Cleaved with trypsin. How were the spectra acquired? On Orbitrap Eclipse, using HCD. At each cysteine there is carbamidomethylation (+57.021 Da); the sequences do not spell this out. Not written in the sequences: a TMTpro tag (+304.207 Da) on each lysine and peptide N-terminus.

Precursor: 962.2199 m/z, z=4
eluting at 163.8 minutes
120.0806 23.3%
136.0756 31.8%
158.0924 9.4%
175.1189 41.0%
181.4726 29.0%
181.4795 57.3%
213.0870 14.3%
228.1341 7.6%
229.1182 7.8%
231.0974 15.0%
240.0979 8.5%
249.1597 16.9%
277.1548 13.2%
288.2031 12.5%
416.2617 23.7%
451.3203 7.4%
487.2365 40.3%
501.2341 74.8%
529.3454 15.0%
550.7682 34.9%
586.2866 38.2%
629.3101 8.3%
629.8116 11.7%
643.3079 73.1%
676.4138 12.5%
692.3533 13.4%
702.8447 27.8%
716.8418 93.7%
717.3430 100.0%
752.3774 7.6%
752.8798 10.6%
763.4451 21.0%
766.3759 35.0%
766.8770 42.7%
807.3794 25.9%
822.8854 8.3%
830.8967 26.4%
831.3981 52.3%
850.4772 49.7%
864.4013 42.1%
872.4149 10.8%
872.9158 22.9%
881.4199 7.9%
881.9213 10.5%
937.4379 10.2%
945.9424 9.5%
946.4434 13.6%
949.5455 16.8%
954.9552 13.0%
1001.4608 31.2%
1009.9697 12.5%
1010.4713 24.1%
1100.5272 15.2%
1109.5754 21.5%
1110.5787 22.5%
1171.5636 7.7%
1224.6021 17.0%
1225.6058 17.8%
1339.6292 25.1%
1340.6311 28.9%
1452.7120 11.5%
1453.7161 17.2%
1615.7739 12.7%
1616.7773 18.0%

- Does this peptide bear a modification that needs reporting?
  Modifications to report: none.

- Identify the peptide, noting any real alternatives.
  * GTNDDGHVANFVETEQVIYLDDCVSSFIQIR, 99%

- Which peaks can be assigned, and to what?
  717.3430 → b11++ isotope
716.8418 → b11++
501.2341 → b7++
643.3079 → b10++
831.3981 → b13++ isotope
850.4772 → y7
766.8770 → b12++ isotope
864.4013 → b6
175.1189 → y1
586.2866 → b9++
766.3759 → b12++
550.7682 → b8++
136.0756 → imm(Y)
1001.4608 → b7
1340.6311 → y11 isotope
830.8967 → b13++
807.3794 → b5
1339.6292 → y11
1010.4713 → b16++ isotope
416.2617 → y3
120.0806 → imm(F)
872.9158 → b14-NH3++
1110.5787 → y9 isotope
1109.5754 → y9
763.4451 → y6
1616.7773 → y13 isotope
1225.6058 → y10 isotope
1453.7161 → y12 isotope
1224.6021 → y10
249.1597 → internal-IY-CO
949.5455 → y8
1100.5272 → b8
529.3454 → y4
231.0974 → internal-ET
213.0870 → internal-ET-H2O
946.4434 → b15++ isotope
692.3533 → b4
277.1548 → internal-IY
1615.7739 → y13
288.2031 → y2
1009.9697 → b16++
676.4138 → y5
1452.7120 → y12
872.4149 → b14-H2O++
881.9213 → b14++ isotope
937.4379 → b15-NH3++
945.9424 → b15++
158.0924 → y1-NH3
881.4199 → b14++
229.1182 → internal-VE
1171.5636 → b9
228.1341 → internal-QV

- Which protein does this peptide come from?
  Synaptojanin-1 (Synj1, Q8CHC4, Mus musculus), residues 220 to 250.